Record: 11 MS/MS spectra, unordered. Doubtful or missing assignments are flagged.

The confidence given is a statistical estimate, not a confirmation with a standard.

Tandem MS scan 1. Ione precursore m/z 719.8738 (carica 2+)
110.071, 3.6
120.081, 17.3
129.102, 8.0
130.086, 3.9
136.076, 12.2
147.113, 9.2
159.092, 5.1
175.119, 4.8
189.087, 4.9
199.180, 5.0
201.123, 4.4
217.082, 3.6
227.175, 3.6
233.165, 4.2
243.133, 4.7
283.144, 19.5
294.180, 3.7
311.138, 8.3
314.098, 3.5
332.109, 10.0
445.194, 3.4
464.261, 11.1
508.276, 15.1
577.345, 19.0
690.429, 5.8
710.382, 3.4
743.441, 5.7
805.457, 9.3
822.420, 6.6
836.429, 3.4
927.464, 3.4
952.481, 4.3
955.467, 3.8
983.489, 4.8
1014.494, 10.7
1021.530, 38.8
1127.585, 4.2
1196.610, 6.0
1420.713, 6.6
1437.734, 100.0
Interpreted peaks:
147.113  y1 +K
955.467  y9
1196.610  y11 +IQ
243.133  b2 +LE
129.102  y1-H2O
130.086  y1-NH3
Shortlist:
* LEIQAIADDITSK and a sodium ion in place of a proton (+21.982 Da), position not fixed by the fragments, probability 40%
Neutral mass: 1437.733 Da

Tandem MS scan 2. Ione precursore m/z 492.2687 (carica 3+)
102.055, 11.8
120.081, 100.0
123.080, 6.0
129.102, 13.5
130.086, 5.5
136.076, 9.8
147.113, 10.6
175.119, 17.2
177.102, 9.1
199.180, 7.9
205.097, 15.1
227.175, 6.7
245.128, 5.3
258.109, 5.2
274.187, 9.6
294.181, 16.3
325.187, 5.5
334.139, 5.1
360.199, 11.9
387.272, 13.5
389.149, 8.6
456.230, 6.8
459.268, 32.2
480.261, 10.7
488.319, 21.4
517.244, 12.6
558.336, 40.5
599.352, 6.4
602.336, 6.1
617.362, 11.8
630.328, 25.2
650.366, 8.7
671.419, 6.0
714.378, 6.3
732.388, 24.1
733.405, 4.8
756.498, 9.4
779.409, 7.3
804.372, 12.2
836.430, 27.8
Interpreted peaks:
175.119  y1 +R
360.199  y3 +QG
459.268  y4 +V
558.336  y5 +V
671.419  y6 +L
456.230  b4
804.372  b7 +YNA
325.187  internal-PNI
136.076  immonium Y
Shortlist:
* MPNIYNALVVQGR, probability 90%
Calculated monoisotopic mass: 1473.7762 Da; Precursor mass error: +5.5 ppm; Neutral mass: 1473.784 Da; Order taken from the database: M1-I4, Y5-A7, Q11-G12
Apparently also in the isolation window: KLC(cam)DLLDETIVR, charge 3, m/z 492.27; its peaks: y2 274.187, y3 387.272, y4 488.319, b4 517.244, y5 617.362, b5 630.328, y6 732.388

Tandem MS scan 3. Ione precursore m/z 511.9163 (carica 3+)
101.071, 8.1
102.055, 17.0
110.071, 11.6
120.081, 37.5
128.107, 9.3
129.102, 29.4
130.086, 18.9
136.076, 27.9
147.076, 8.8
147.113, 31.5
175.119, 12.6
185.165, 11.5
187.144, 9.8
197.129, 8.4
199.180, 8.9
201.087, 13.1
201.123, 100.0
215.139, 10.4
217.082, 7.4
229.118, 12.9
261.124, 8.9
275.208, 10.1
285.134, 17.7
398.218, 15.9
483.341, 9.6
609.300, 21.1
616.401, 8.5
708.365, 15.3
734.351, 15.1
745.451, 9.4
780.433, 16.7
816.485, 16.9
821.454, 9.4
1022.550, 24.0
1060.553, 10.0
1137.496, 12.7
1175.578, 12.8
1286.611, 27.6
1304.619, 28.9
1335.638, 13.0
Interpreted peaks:
147.113  y1 +K
275.208  y2 +K
616.401  y5 +ELV
745.451  y6 +E
816.485  y7 +A
1060.553  y9 +DE
1175.578  y10 +D
1304.619  y11 +E
229.118  b2 +DI
129.102  y1-H2O
130.086  y1-NH3
1286.611  y11-H2O
201.123  a2
201.087  internal-EA
102.055  immonium E
Shortlist:
* DIEDDEAEELVKK selected as M+1, probability 99%
Calculated monoisotopic mass: 1531.7253 Da; Neutral mass: 1532.727 Da (M+1 peak); Order taken from the database: D1-I2, D5-E6, E9-V11

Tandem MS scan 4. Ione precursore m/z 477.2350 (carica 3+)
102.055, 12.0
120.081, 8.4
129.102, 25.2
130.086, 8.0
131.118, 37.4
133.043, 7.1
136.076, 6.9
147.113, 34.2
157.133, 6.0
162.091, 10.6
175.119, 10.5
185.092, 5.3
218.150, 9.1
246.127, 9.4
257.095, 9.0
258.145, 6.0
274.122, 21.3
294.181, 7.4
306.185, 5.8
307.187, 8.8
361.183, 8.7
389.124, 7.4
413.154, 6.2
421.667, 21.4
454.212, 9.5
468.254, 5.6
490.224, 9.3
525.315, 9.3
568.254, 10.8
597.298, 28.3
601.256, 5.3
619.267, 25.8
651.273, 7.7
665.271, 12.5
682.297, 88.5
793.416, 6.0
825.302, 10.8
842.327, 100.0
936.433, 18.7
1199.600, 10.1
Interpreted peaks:
175.119  y1 +R
361.183  y3 +GE
490.224  y4 +E
619.267  y5 +E
1199.600  y10
601.256  y5-H2O
468.254  b4-H2O
597.298  b5-H2O
793.416  b7-H2O
102.055  a1
Shortlist:
* ETVRD(me)PVEEGER, probability 30%
* E(me)TVRDPVEEGER, probability 5%
Same sequence; the site is what is uncertain.
Neutral mass: 1428.683 Da

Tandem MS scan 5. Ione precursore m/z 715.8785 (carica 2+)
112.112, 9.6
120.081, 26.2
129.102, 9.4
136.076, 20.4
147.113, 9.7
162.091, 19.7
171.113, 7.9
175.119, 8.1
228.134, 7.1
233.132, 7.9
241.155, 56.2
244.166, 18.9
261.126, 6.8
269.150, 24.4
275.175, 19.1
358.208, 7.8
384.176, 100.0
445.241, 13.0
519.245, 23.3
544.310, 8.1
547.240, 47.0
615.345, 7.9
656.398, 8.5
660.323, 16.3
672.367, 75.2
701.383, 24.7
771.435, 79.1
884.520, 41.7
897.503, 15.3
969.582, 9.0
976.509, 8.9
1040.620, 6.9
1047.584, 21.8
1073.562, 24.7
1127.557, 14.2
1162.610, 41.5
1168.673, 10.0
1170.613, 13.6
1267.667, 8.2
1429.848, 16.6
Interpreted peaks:
147.113  y1 +K
244.166  y2 +P
358.208  y3 +N
445.241  y4 +S
544.310  y5 +V
615.345  y6 +A
672.367  y7 +G
771.435  y8 +V
884.520  y9 +L
1047.584  y10 +Y
1162.610  y11 +D
269.150  b2 +(+26)-EL
384.176  b3 +D
547.240  b4 +Y
660.323  b5 +L
129.102  y1-H2O
241.155  a2
519.245  a4
171.113  internal-AV
228.134  internal-VGA
136.076  immonium Y
Shortlist:
* (+26)-ELDYLVGAVSNPK, probability 90%
Calculated monoisotopic mass: 1429.7453 Da; Precursor mass error: -2.0 ppm; Neutral mass: 1429.742 Da; Order taken from the database: E1-L2

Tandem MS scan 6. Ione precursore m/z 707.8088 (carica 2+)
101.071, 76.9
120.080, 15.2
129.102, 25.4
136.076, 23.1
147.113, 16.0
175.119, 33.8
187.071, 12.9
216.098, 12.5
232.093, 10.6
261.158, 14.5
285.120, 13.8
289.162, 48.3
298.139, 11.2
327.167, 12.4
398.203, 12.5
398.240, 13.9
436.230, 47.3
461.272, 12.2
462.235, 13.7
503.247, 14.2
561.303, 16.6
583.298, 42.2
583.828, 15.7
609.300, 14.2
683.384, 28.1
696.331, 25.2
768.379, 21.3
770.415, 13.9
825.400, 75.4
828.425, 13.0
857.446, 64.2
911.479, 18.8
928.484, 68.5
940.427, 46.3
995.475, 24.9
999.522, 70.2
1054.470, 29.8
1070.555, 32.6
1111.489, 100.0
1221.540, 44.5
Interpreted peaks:
175.119  y1 +R
289.162  y3 +GG
436.230  y4 +F
583.298  y5 +F
768.379  y7 +GQ
825.400  y8 +G
940.427  y9 +D
1054.470  y10 +N
1111.489  y11 +G
1221.540  y12-H2O
285.120  b3-H2O
216.098  internal-SQ
101.071  immonium Q
120.080  immonium F
Shortlist:
* SSQGNDGGQFFGGR selected as M+1, probability 99%
Calculated monoisotopic mass: 1412.6069 Da; Neutral mass: 1413.603 Da (M+1 peak); Order taken from the database: S1-Q3, G8-Q9

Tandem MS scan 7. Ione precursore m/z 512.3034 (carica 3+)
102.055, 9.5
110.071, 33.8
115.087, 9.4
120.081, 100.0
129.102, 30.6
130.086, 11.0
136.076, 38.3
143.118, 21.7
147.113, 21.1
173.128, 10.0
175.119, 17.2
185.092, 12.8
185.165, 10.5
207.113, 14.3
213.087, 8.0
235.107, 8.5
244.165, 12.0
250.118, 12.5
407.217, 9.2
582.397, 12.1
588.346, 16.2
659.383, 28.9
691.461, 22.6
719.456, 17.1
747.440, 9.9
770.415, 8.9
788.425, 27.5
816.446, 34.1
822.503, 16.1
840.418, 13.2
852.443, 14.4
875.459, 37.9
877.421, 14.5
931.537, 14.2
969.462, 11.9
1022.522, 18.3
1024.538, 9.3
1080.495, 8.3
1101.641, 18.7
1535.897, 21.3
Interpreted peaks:
147.113  y1 +K
816.446  y8
582.397  b5
719.456  b6 +H
931.537  b8 +PD
1101.641  b10 +IG
129.102  y1-H2O
130.086  y1-NH3
185.165  a2
691.461  a6
110.071  immonium H
Shortlist:
* VLK(me)QVHPDIGISSK, probability 35%
Neutral mass: 1533.888 Da

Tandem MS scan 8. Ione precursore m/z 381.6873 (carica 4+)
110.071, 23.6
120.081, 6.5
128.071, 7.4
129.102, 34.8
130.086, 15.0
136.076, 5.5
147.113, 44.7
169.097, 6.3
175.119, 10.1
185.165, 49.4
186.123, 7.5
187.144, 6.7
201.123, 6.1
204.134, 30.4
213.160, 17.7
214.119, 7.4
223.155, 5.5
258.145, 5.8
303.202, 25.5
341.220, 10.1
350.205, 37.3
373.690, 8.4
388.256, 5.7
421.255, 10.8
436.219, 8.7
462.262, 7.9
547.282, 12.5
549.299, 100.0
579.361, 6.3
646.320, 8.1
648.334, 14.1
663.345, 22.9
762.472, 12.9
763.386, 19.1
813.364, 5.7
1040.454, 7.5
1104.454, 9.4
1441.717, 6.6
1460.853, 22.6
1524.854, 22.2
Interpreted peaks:
147.113  y1 +K
204.134  y2 +G
303.202  y3 +V
129.102  y1-H2O
130.086  y1-NH3
186.123  y2-H2O
1104.454  b11-H2O
258.145  internal-GTV
110.071  immonium H
Shortlist:
* (ac)-MSGGDHIHSGTVVGK, probability 35%
Neutral mass: 1522.720 Da

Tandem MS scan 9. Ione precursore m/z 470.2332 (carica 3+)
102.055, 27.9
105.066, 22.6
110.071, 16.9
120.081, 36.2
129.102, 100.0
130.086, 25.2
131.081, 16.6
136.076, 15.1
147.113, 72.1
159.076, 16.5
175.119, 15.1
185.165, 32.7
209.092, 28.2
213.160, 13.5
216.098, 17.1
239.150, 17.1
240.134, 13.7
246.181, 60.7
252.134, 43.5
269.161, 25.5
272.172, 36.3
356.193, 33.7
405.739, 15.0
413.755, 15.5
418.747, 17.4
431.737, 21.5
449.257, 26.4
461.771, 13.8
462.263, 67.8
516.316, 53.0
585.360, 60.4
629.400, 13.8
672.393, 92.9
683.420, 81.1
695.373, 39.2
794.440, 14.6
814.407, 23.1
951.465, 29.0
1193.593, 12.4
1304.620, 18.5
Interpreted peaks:
175.119  y1 +R
272.172  y2 +P
814.407  y7
951.465  y8 +H
1193.593  y10 +LE
216.098  b2 +SQ
1304.620  y11-NH3
102.055  immonium E
110.071  immonium H
Shortlist:
* SQLEHN(deam)GQLEPR, probability 45%
* SQLEHNGQ(deam)LEPR, probability 5%
Same sequence; the site is what is uncertain.
Neutral mass: 1407.678 Da

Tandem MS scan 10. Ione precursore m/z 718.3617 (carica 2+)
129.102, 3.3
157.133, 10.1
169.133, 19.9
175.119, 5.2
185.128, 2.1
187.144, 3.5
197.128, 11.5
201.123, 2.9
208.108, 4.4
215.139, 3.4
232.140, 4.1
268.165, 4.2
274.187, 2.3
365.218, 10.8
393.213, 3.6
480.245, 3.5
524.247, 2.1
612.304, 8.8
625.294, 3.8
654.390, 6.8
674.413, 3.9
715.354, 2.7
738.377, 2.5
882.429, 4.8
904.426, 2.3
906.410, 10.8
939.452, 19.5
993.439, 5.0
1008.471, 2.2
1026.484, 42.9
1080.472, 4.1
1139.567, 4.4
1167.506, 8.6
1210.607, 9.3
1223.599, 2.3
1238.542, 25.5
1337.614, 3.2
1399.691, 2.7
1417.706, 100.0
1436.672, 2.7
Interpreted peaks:
175.119  y1 +R
232.140  y2 +G
524.247  y4 +YE
625.294  y5 +T
738.377  y6 +I
882.429  y8 +GS
939.452  y9 +G
1026.484  y10 +S
1139.567  y11 +L
1210.607  y12 +A
1008.471  y10-H2O
208.108  b2-H2O
393.213  b4-NH3
480.245  b5-NH3
Shortlist:
* QPALSGGSITYEGR, probability 75%
Neutral mass: 1434.709 Da

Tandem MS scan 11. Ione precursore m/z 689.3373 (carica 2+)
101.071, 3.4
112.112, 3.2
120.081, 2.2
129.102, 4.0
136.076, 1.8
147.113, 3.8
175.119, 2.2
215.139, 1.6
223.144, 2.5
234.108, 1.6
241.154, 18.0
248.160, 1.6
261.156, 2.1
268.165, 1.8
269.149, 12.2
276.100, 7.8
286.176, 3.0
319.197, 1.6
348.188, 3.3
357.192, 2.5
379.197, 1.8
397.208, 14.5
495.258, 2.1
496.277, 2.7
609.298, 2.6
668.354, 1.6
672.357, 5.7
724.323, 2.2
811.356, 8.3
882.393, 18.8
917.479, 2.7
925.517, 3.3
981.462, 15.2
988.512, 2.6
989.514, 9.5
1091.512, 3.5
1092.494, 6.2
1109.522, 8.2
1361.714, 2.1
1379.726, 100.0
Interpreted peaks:
147.113  y1 +K
261.156  y2 +N
348.188  y3 +S
495.258  y4 +F
609.298  y5 +N
724.323  y6 +D
811.356  y7 +S
882.393  y8 +A
981.462  y9 +V
1109.522  y10 +Q
269.149  b2 +(+26)-EL
397.208  b3 +Q
496.277  b4 +V
129.102  y1-H2O
1091.512  y10-H2O
1092.494  y10-NH3
379.197  b3-H2O
241.154  a2
101.071  immonium Q
120.081  immonium F
Shortlist:
* (+26)-ELQVASDNFSNK, probability 90%
Calculated monoisotopic mass: 1376.6572 Da; Precursor mass error: +2.1 ppm; Source protein: non-specific serine/threonine protein kinase (Serk3A, E3VXE6); Neutral mass: 1376.660 Da; Order taken from the database: E1-L2

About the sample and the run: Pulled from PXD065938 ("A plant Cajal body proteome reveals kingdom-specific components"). The biological source of the sample is Nicotiana benthamiana. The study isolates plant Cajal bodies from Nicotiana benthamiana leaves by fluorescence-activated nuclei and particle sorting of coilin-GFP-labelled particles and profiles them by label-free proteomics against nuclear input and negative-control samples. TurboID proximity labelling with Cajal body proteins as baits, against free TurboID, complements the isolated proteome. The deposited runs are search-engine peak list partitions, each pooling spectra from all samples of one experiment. Digest: trypsin. The peak lists were processed by MaxQuant, which moves fragments of known charge to their 1+ m/z.